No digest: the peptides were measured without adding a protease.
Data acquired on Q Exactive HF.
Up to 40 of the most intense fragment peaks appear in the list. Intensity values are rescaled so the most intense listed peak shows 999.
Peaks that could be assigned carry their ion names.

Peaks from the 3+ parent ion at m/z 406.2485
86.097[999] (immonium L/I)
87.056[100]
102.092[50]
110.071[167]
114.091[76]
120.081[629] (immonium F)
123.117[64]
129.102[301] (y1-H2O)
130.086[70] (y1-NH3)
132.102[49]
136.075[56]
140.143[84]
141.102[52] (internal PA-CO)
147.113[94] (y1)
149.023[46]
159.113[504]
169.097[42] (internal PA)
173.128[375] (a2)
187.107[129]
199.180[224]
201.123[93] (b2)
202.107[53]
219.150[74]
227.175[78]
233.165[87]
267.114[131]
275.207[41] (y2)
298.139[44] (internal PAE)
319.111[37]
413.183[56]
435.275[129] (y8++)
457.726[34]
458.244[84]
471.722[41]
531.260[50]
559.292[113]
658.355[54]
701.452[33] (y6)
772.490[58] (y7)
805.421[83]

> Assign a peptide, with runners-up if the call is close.
  SLFPAELALKK: 99%

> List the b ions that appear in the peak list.
b2.

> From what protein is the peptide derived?
Pseudouridylate synthase TRUB1 (TRUB1, Q8WWH5), residues 309 to 319.